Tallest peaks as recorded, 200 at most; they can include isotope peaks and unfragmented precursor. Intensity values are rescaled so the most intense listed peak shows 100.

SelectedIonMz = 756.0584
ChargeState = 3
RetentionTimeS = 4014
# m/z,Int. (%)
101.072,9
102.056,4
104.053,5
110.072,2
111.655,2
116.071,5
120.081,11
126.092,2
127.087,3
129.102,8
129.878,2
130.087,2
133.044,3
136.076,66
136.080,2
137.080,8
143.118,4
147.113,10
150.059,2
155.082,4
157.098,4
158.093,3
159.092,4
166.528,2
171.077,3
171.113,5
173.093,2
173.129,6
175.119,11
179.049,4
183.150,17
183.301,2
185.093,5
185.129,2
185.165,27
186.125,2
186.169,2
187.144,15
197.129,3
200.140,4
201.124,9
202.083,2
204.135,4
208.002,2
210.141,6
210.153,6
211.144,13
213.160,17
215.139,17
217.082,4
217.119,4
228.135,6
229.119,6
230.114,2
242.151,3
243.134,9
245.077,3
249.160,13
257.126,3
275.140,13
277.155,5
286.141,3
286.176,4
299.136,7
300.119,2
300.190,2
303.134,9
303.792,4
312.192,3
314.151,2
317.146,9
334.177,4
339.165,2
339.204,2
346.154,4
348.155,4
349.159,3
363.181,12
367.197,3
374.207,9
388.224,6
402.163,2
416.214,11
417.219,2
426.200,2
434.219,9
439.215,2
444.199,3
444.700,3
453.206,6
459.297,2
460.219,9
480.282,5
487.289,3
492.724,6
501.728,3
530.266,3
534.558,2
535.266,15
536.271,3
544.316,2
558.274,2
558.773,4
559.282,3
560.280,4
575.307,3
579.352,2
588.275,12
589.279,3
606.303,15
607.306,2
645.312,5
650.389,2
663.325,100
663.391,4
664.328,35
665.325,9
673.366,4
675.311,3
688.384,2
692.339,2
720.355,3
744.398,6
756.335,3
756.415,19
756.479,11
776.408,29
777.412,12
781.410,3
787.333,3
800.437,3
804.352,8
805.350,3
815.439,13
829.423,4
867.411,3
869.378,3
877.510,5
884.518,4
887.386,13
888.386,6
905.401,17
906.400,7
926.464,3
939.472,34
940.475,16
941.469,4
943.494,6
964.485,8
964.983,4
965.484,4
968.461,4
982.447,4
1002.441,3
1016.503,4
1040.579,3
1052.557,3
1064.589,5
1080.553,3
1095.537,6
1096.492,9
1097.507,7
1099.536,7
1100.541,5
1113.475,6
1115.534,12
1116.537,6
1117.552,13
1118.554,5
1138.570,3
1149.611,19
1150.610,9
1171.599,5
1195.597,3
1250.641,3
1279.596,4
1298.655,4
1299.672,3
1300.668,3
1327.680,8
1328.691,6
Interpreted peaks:
y1 175.12
y3 363.18
y4 434.22
y5 535.27
y6 606.30
y7 663.33
y8 776.41
y9 939.47
y10 1052.56
y11 1149.61
y11++ 575.31
b2 213.16
b5 544.32
b7 800.44
b9 1016.50
b10 1117.55
b12 1327.68
y1-NH3 158.09
y3-NH3 346.15
y7-H2O 645.31
y17-H2O++ 926.46
b10-H2O 1099.54
a2 185.17
int. LG-CO 143.12
int. AT-H2O 155.08
int. PS-CO 157.10
int. LG 171.11
int. AT 173.09
int. PI-CO 183.15
int. PS 185.09
int. VP 197.13
int. PI 211.14
int. SE 217.08
int. GAT 230.11
int. LGA 242.15
int. IY-CO 249.16
int. QQ 257.13
int. IY 277.16
int. TPI 312.19
int. YLG 334.18
int. PIY 374.21
int. PSFQ 460.22
int. PIYL 487.29
int. PSFQQ 588.28
int. PSFQQS 675.31
imm Q 101.07
imm E 102.06
imm M 104.05
imm F 120.08
imm Y 136.08
imm Y isotope 137.08
a2 isotope 186.17
y5 isotope 536.27
int. PSFQQ isotope 589.28
y6 isotope 607.31
y7 isotope 664.33
y8 isotope 777.41
y9 isotope 940.48
b10-H2O isotope 1100.54
b10 isotope 1118.55
y11 isotope 1150.61
b12 isotope 1328.69
First choice: LVPSFQQSETPIYLGATAGMR
Probability: 0.99
Also possible: -
Modified residues: none; Chemical formula: C101H160N26O31S; Monoisotopic mass: 2265.1464 Da; Precursor mass error: +3.1 ppm; Source protein: Ectonucleoside triphosphate diphosphohydrolase 2-like (LOC116307007, A0A6P8J723); Neutral mass: 2265.153 Da; Stretches of unproven order: L1-V2, P3-F5, S8-E9, G19-M20

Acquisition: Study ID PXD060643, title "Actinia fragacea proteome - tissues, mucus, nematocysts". The sample material stems from Actinia fragacea. The sample: extract: SDT buffer protein extract, trypsin digest. The sample was digested using trypsin. The measurements used Q Exactive HF as the mass spectrometer and HCD for fragmentation.